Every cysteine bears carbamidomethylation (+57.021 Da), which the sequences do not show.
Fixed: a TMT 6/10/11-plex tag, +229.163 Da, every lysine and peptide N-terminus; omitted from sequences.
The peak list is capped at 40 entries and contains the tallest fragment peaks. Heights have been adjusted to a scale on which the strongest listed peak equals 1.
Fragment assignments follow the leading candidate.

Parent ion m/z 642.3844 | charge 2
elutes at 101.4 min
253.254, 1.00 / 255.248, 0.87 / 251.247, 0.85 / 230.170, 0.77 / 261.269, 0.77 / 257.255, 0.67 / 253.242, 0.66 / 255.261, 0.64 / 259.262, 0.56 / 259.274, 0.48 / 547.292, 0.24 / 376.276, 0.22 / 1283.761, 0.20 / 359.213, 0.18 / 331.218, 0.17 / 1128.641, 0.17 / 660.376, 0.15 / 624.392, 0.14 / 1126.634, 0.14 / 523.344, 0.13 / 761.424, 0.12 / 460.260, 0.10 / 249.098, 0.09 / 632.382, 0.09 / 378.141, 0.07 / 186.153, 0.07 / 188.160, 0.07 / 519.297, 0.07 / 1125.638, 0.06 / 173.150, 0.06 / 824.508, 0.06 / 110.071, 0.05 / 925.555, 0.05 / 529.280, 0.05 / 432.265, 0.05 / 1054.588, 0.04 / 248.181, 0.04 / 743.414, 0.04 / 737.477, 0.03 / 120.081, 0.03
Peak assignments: 120.081 -> immonium F, 230.170 -> intact tag, 331.218 -> a1, 359.213 -> b1, 376.276 -> y1, 432.265 -> a2, 460.260 -> b2, 519.297 -> a3, 523.344 -> y2, 529.280 -> b3-H2O, 547.292 -> b3, 624.392 -> y3, 632.382 -> a4, 660.376 -> b4, 737.477 -> y4, 743.414 -> b5-H2O, 761.424 -> b5, 824.508 -> y5, 925.555 -> y6, 1283.761 -> prec
Sequence: ETSLTFK
Probability: 99%
Other possibilities: none found
PTMs: only the fixed ones
Chemical formula: C53[13C]8H100N10[15N]2O17
Explained intensity: 28%
Neutral mass: 1282.754 Da
Stretches of unproven order: none

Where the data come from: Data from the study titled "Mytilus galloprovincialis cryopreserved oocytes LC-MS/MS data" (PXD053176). The material is from Mytilus galloprovincialis. Sample details: material: oocytes; multiplexed conditions: seawater control, DMSO 1.5 M, ethylene glycol 1.5 M, each cryoprotectant with flash freezing or monitored slow freezing; fraction: 5. Enzyme: trypsin. Instrument: LTQ Orbitrap Elite.